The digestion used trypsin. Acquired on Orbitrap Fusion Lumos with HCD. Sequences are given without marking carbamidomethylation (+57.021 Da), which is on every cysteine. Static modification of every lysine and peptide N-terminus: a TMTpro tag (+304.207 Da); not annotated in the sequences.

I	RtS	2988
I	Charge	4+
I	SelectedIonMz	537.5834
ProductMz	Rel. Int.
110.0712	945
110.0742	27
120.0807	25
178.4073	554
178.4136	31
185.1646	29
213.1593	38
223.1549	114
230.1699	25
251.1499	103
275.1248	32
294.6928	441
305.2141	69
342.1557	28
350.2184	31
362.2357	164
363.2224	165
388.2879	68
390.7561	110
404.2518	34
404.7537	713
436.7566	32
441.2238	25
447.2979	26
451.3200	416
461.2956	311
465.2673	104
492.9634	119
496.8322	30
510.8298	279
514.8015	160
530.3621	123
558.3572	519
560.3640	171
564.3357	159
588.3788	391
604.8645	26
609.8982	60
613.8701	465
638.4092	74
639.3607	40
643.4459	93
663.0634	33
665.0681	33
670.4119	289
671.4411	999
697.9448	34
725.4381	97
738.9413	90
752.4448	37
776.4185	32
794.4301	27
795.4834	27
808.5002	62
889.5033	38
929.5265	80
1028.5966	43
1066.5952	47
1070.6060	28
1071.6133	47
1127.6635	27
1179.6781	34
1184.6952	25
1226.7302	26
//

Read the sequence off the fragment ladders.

For precursor m/z 537.5834 and charge 4+: neutral mass 2146.304 Da.

Beginning at water plus a proton (19.018), read the y ions from the C-terminus:
y1 451.3200: +432.3022 = K(+304.21)
y2 588.3788: +137.0588 = H
y3 725.4381: +137.0593 = H
y5 929.5265: +204.0884 = perhaps F + G (order unknown)
y6 1028.5966: +99.0701 = V
y7 1127.6635: +99.0669 = V
y8 1226.7302: +99.0667 = V
The last y ion falls 920.58 short of MH+, which corresponds to a stretch of undetermined residues

b series, N-terminal end first, starting from the mass of a proton (1.007):
b1 362.2357: +361.2284 = G with the terminal +304.21
b3 558.3572: +196.1215 = perhaps P + V (order unknown)
b4 671.4411: +113.0839 = L/I
b5 808.5002: +137.0591 = H

The complement of y 1226.7302 lies 113.09 from b 808.5002: L/I

What the steps support is G[gap 196.1215]LHLVVV[gap 204.0884]HHK; they leave the rest open. L stands for leucine or isoleucine, which have the same mass.

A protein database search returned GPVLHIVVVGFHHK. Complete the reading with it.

196.1215 = PV (calculated 196.121)
204.0884 = GF (calculated 204.090)
Its calculated mass is 2146.302 Da, and the precursor gives 2146.304.

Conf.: 99%
What each peak is: 671.4411 (b4), 110.0712 (imm H), 404.7537 (b5^2), 558.3572 (b3), 613.8701 (y8^2), 294.6928 (y2^2), 451.3200 (y1), 588.3788 (y2), 461.2956 (b6^2), 670.4119 (y9^2), 510.8298 (b7^2), 560.3640 (b8^2), 363.2224 (y3^2), 362.2357 (b1), 514.8015 (y6^2), 564.3357 (y7^2), 530.3621 (a3), 492.9634 (y10^3), 223.1549 (LH-CO internal), 465.2673 (y5^2), 251.1499 (LH internal), 725.4381 (y3), 643.4459 (a4), 738.9413 (y10^2), 929.5265 (y5), 638.4092 (b10^2), 305.2141 (intact tag), 808.5002 (b5), 609.8982 (b9^2), 1028.5966 (y6), 213.1593 (VL internal), 436.7566 (y4^2), 275.1248 (HH internal), 350.2184 (VLH internal), 185.1646 (VL-CO internal), 342.1557 (GFH internal), 1127.6635 (y7), 795.4834 (y11^2), 1226.7302 (y8), 441.2238 (VGFH internal), 120.0807 (imm F)